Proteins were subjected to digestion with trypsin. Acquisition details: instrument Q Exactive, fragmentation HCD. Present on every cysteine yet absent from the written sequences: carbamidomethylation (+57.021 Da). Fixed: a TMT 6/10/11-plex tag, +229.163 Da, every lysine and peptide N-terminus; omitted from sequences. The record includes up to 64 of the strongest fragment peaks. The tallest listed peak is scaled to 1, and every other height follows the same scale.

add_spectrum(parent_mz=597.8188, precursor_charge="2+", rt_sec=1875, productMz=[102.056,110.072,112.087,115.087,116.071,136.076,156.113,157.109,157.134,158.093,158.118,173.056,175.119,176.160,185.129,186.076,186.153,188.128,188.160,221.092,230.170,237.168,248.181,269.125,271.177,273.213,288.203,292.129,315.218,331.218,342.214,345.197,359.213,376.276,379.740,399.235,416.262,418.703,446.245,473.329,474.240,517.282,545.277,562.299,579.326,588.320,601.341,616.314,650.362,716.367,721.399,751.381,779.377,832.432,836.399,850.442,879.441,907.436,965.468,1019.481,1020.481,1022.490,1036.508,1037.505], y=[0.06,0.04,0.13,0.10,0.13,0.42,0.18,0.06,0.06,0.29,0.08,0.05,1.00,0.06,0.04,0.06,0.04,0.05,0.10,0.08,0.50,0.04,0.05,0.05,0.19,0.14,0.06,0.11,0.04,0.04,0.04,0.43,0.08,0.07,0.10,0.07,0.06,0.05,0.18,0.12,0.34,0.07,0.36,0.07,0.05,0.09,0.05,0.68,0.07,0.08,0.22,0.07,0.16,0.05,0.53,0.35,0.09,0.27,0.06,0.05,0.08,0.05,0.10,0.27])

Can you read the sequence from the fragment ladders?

Precursor record: m/z 597.8188 | charge 2+ | neutral mass 1193.623 Da.

Stepping through the y ions from the C-terminus, beginning from water plus a proton (19.018):
y1 175.119: +156.101 = R
y2 288.203: +113.084 = L/I
y ion 416.262: +128.059 = a gap, perhaps Q, or A + G
y ion 579.326: +163.064 = Y
y ion 650.362: +71.036 = A
y ion 721.399: +71.037 = A
y ion 850.442: +129.043 = E
From the end of the y ladder to the whole peptide (MH+): 344.19 = D with the terminal +229.16

Reading from the N-terminal end, the b series starts at a proton (1.007):
b1 345.197: +344.190 = D with the terminal +229.16
b2 474.240: +129.043 = E
b3 545.277: +71.037 = A
b4 616.314: +71.037 = A
b5 779.377: +163.063 = Y
b6 836.399: +57.022 = G
b7 907.436: +71.037 = A
Spacing between the final b ion and MH+ minus water: 269.18 = a gap, perhaps L/I + R

DEAAYGALR matches; calculated mass 1193.624 Da. These steps cannot tell L from I.

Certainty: 99%
Assigned peaks: {"102.06": "Imm-E", "112.09": "Imm-R-NH3", "136.08": "Imm-Y", "157.11": "y1-H2O", "157.13": "internal-AL-CO", "158.09": "y1-NH3", "175.12": "y1", "185.13": "internal-AL", "221.09": "internal-YG", "230.17": "cleaved tag", "271.18": "y2-NH3", "288.20": "y2", "292.13": "internal-AYG", "342.21": "y3-NH3", "345.20": "b1", "399.24": "y4-NH3", "416.26": "y4", "446.25": "a2", "474.24": "b2", "517.28": "a3", "545.28": "b3", "562.30": "y5-NH3", "579.33": "y5", "588.32": "a4", "616.31": "b4", "650.36": "y6", "721.40": "y7", "751.38": "a5", "779.38": "b5", "832.43": "y8-H2O", "836.40": "b6", "850.44": "y8", "879.44": "a7", "907.44": "b7"}